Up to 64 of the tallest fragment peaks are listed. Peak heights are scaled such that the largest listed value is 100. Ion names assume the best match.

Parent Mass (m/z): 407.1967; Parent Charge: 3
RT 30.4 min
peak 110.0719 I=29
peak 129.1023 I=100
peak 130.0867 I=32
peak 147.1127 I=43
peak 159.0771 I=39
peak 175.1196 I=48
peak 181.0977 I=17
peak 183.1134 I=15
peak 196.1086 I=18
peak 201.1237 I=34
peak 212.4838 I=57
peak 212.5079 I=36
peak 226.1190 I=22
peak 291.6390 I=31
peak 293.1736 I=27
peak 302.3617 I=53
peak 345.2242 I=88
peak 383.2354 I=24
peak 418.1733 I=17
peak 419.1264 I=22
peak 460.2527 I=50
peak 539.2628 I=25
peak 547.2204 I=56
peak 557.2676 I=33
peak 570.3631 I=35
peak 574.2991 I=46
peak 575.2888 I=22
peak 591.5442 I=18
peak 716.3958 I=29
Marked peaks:
175.1196	y1
345.2242	y3
418.1733	b3
419.1264	internal C[Carbamidomethyl]EE
460.2527	y4
547.2204	b4
557.2676	y5-NH3
574.2991	y5
Best candidate: KC[Carbamidomethyl]EEVNDGLR [almost certain]
Modified residues: carbamidomethylation on C2; Calculated mass: 1218.5663 Da; Error: +1.6 ppm; Bond coverage: 6 of 9; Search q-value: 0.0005; From protein: Small ribosomal subunit protein mS47 (EHD3, P28817); Protein positions: 489-498; Organism: Saccharomyces cerevisiae; Precursor neutral mass: 1218.568 Da; Order taken from the database: K1-E3, G8-L9

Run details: Species of origin: Saccharomyces cerevisiae. Sample details: material: isolated mitochondria; extract: digitonin-solubilised protein complexes, blue native gel slice; fraction: gel slice 113. Peptides were generated by digestion with trypsin. The experiment used Orbitrap Exploris 480 as its mass spectrometer.